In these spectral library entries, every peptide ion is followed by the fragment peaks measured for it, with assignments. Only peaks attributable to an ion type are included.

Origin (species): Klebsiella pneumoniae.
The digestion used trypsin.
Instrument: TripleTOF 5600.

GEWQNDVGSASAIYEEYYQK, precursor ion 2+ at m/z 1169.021
187.07 | 0.305 (b2+)
257.16 | 0.509 (y2-H2O+)
258.14 | 0.890 (y2-NH3+)
275.17 | 0.576 (y2+)
358.14 | 0.415 (int. QND)
373.15 | 0.449 (b3+)
422.16 | 0.733 (int. YEE)
438.23 | 1.000 (y3+)
455.19 | 0.151 (int. YYQ)
501.21 | 0.267 (b4+)
544.21 | 0.490 (int. WQND)
601.30 | 0.908 (y4+)
713.25 | 0.273 (b6-NH3+)
730.35 | 0.645 (y5+)
812.33 | 0.310 (b7-NH3+)
859.38 | 0.469 (y6+)
1022.45 | 0.934 (y7+)
1135.53 | 0.268 (y8+)
1206.55 | 0.470 (y9+)
1293.60 | 0.486 (y10+)
1364.64 | 0.292 (y11+)
1451.67 | 0.141 (y12+)
1508.69 | 0.769 (y13+)
How sure: 99%

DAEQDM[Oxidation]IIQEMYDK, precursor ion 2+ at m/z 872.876
129.10 | 0.657 (y1-H2O+)
130.09 | 0.515 (y1-NH3+)
136.08 | 0.563 (imm(Y))
147.11 | 0.792 (y1+)
159.08 | 0.819 (a2+)
187.07 | 0.832 (b2+)
244.13 | 0.125 (y2-H2O+)
262.14 | 1.000 (y2+)
316.11 | 0.190 (b3+)
371.19 | 0.159 (int. IQE)
376.15 | 0.173 (int. DM[Oxidation]I)
389.15 | 0.148 (int. QEM)
391.13 | 0.147 (int. QDM[Oxidation])
425.20 | 0.843 (y3+)
556.24 | 0.641 (y4+)
685.28 | 0.438 (y5+)
795.34 | 0.423 (y6-H2O+)
796.32 | 0.425 (y6-NH3+)
813.35 | 0.380 (y6+)
926.43 | 0.604 (y7+)
1122.55 | 0.205 (y9-CH4SO+)
How sure: 99%

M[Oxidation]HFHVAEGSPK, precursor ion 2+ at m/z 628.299
110.07 | 0.120 (imm(H))
129.10 | 0.517 (y1-H2O+)
147.11 | 0.137 (y1+)
221.10 | 0.969 (b2-CH4SO+)
226.16 | 0.208 (y2-H2O+)
237.14 | 0.144 (int. HV)
244.17 | 1.000 (y2+)
285.10 | 0.703 (b2+)
285.13 | 0.187 (int. HF)
368.17 | 0.137 (b3-CH4SO+)
432.17 | 0.164 (b3+)
588.30 | 0.136 (y6+)
596.30 | 0.212 (precursor-CH4SO++)
824.42 | 0.446 (y8+)
971.50 | 0.389 (y9+)
How sure: 99%